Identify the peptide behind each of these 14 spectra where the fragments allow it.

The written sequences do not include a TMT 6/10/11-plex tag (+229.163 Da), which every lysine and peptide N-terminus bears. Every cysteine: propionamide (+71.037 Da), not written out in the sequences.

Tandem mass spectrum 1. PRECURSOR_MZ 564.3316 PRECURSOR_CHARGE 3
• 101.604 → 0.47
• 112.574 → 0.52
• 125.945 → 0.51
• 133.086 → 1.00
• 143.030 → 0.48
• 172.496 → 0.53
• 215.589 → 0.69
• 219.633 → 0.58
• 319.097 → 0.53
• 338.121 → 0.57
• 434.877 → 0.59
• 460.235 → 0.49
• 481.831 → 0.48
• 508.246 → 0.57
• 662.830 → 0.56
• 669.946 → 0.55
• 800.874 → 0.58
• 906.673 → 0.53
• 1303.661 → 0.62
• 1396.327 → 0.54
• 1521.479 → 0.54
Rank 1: no confident match

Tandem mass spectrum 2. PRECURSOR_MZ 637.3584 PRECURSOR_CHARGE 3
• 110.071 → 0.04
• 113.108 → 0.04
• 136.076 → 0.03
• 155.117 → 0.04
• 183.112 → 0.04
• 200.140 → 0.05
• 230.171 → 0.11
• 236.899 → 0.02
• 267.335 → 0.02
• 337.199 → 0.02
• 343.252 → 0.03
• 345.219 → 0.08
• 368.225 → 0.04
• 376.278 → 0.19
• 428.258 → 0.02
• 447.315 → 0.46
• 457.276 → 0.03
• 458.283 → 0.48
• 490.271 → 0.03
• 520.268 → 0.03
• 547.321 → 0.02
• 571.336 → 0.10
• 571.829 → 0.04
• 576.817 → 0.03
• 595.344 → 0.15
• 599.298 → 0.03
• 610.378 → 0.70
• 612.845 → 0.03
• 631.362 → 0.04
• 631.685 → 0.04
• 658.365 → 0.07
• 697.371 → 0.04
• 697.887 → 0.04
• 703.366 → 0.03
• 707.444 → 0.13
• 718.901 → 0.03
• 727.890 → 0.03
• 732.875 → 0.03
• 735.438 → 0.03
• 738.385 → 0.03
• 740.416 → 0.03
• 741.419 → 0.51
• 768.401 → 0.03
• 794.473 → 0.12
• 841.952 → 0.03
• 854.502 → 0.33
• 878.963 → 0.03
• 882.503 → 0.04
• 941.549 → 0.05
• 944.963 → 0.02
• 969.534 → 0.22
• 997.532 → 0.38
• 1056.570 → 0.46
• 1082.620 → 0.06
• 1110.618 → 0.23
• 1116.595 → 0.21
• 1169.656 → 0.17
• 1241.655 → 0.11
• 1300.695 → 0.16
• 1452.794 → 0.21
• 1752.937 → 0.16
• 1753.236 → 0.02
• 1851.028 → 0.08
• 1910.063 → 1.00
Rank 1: unassigned

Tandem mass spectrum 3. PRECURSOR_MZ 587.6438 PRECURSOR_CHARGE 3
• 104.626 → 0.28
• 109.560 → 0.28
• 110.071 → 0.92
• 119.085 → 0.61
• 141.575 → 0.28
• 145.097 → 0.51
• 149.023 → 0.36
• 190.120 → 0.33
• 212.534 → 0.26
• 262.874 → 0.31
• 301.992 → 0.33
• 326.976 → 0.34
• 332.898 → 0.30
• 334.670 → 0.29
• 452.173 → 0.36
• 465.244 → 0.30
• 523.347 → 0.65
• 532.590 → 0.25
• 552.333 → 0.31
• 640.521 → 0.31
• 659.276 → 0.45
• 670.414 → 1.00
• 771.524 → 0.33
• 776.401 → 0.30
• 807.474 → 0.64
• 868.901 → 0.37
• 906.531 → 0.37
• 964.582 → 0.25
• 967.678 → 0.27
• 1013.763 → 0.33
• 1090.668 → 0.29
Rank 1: no confident match

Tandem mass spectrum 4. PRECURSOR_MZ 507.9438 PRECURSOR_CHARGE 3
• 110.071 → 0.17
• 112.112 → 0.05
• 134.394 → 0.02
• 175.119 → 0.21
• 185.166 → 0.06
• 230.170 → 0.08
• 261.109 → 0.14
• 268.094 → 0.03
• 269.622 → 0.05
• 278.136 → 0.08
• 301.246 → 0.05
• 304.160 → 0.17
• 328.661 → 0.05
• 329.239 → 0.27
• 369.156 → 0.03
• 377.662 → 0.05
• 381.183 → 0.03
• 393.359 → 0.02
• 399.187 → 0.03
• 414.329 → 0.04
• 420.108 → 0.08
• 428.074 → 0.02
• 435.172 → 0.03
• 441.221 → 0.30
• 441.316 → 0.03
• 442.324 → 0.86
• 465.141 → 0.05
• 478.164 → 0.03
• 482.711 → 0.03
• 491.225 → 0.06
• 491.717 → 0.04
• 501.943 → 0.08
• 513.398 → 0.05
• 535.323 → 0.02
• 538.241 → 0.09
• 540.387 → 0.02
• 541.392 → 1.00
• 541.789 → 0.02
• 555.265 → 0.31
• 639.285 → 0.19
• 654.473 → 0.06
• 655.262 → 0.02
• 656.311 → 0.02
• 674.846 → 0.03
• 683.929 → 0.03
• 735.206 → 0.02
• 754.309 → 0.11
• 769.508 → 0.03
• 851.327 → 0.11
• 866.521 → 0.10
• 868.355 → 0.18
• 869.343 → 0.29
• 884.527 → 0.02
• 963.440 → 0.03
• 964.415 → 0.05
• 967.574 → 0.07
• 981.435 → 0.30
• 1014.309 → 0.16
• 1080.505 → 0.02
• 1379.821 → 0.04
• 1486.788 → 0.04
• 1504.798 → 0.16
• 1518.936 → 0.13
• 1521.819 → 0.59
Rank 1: not identified

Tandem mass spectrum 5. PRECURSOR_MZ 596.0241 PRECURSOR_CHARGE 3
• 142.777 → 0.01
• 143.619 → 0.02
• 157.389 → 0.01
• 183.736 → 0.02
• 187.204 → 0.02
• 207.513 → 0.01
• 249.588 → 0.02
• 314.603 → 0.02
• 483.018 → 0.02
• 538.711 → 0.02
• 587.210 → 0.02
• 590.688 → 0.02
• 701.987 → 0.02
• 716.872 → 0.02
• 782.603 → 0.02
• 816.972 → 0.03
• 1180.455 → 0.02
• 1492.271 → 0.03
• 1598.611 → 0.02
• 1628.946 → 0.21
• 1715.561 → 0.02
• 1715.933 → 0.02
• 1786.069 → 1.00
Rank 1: no peptide assigned

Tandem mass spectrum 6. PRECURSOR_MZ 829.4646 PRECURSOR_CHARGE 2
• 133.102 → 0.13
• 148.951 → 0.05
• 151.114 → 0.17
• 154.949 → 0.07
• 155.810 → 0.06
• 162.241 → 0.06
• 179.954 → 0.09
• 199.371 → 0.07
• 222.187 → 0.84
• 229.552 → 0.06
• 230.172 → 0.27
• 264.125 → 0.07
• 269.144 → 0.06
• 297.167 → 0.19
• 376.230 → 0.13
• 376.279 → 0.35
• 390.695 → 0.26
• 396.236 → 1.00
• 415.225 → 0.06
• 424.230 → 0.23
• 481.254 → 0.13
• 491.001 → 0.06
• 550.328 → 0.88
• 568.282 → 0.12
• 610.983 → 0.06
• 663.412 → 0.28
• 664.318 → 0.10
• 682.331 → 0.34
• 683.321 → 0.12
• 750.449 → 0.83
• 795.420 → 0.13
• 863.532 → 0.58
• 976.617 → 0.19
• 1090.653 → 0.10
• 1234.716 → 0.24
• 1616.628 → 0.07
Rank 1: LSDYSLSLCK - 80%
Peak identities: 230.172 [whole tag]; 376.279 [y1]; 550.328 [y2]; 663.412 [y3]; 750.449 [y4]; 795.420 [b5]; 863.532 [y5]

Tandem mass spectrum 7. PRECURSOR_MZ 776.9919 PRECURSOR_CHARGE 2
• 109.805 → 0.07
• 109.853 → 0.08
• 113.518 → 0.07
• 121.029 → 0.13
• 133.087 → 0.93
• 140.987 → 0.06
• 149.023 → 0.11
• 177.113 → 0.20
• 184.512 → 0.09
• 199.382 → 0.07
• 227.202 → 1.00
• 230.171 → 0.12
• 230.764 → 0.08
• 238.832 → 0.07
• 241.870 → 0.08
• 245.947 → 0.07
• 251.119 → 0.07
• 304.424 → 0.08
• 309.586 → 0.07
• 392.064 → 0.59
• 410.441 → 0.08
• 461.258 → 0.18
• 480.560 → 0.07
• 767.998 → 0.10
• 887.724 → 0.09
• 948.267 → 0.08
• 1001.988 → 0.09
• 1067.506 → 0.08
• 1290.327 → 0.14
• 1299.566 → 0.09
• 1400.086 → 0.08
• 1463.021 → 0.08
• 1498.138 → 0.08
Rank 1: unidentified

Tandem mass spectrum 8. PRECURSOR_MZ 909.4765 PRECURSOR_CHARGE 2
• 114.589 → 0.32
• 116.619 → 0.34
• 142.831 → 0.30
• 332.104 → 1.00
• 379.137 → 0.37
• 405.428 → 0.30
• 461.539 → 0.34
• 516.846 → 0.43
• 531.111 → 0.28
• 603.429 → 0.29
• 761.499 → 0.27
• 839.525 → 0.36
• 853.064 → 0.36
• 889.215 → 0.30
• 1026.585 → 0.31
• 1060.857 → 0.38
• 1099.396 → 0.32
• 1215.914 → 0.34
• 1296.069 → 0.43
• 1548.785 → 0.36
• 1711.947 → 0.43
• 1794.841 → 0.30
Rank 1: unknown

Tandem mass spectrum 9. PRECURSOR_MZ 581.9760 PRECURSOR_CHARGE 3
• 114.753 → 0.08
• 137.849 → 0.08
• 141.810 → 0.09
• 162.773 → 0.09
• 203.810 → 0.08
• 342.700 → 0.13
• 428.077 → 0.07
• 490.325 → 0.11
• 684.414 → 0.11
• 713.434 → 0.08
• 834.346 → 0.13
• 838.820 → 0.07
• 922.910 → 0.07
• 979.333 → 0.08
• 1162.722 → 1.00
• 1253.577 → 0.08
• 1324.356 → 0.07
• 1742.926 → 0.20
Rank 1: GDECELLGHNK - 65%
Peak identities: 342.700 [y4^2]; 490.325 [y2]; 834.346 [b5]

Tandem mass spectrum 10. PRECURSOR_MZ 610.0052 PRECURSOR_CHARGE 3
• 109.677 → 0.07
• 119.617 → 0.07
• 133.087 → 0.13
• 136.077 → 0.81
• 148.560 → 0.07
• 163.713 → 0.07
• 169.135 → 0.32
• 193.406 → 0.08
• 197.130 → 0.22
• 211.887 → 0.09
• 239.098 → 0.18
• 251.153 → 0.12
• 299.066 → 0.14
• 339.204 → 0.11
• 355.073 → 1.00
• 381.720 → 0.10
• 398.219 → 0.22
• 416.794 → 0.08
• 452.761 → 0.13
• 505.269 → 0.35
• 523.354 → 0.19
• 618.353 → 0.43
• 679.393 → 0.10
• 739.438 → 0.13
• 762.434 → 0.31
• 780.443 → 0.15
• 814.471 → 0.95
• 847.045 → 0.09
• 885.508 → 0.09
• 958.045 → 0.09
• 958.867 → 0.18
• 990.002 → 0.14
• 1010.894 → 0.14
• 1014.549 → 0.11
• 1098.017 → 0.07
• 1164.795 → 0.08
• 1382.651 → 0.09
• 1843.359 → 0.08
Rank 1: not identified

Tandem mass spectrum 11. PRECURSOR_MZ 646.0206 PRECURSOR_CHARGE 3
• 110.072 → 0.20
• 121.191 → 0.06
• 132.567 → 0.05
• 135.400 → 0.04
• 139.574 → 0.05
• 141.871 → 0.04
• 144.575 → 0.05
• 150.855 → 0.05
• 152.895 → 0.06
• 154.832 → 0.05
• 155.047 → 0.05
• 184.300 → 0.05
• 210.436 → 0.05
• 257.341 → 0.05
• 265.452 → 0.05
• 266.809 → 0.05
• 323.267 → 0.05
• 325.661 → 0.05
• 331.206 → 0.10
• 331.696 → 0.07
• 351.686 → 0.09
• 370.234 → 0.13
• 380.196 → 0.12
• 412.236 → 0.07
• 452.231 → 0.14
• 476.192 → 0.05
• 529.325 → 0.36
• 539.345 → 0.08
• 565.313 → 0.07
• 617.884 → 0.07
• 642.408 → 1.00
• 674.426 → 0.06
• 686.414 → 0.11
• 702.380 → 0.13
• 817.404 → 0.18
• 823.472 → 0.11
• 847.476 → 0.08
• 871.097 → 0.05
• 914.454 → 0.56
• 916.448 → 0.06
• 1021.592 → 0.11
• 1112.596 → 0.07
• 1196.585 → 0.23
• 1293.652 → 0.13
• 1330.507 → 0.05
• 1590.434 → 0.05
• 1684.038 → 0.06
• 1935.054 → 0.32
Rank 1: no confident match

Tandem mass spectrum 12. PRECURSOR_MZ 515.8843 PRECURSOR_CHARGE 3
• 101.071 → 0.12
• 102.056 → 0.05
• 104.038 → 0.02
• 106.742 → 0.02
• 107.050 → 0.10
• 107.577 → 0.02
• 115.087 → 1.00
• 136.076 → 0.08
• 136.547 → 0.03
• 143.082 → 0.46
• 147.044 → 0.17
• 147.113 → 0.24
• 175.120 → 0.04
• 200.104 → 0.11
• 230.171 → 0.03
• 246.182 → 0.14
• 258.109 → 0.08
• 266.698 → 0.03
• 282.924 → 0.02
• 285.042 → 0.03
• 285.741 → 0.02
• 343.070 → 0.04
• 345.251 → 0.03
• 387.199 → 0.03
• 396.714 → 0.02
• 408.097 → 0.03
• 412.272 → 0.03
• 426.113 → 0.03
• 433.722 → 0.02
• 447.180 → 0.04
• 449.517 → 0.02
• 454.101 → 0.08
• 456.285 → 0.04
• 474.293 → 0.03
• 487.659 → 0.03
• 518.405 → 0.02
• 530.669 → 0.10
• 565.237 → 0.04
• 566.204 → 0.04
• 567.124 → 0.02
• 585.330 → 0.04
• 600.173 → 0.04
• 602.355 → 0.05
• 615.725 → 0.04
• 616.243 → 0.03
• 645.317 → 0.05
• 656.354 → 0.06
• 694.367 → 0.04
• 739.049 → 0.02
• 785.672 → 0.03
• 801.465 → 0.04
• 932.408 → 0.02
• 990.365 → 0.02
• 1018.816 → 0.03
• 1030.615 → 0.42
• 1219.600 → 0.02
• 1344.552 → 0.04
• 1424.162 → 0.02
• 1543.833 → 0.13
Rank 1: no confident match

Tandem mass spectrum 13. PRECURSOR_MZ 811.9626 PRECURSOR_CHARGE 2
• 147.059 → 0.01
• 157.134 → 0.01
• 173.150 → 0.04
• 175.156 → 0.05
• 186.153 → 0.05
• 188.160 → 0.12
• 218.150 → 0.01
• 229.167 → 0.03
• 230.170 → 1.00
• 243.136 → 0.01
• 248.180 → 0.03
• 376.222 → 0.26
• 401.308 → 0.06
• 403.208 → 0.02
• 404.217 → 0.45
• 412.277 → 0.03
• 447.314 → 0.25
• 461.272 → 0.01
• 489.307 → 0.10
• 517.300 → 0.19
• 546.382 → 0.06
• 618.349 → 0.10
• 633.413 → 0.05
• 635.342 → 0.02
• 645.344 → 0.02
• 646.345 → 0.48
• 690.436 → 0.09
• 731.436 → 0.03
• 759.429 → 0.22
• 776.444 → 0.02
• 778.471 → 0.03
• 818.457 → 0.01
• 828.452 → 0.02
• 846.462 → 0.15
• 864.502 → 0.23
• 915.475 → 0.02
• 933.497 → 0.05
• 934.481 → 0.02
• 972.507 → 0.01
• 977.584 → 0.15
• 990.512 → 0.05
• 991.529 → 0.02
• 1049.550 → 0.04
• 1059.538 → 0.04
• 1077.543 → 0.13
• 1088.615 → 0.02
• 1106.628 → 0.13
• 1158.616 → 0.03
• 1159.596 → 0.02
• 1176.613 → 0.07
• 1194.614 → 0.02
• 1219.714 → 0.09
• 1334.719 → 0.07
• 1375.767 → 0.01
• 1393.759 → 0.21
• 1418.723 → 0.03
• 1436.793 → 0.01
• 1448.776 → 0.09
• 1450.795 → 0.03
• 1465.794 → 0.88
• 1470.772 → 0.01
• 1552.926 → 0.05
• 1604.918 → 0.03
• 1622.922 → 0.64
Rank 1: no peptide assigned

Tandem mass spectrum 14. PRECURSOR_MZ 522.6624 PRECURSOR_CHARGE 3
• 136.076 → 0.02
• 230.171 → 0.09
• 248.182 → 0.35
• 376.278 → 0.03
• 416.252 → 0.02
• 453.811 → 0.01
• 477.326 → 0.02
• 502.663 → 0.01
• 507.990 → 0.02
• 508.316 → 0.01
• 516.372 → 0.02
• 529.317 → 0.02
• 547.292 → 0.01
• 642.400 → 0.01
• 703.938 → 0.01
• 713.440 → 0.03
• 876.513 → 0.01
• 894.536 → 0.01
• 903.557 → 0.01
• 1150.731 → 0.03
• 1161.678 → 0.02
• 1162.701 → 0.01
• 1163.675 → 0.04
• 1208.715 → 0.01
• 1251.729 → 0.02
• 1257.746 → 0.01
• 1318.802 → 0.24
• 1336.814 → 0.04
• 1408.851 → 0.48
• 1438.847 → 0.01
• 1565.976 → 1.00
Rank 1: GELLALGGHLK - 60%
Peak identities: 230.171 [whole tag]; 376.278 [y1]; 529.317 [b3]; 642.400 [b4]; 713.440 [b5]; 1150.731 [y9]; 1565.976 [precursor]

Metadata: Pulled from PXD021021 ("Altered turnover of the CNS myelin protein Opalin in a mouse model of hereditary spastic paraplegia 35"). Source species: Mus musculus. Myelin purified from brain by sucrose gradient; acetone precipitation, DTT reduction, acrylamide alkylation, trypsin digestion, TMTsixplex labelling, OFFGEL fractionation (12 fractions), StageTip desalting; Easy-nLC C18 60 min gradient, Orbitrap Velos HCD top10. Cleavage enzyme: trypsin. Note that the instrument was LTQ Orbitrap Velos. Multiply charged fragments may be listed at their singly charged m/z, since the data were charge-deconvoluted.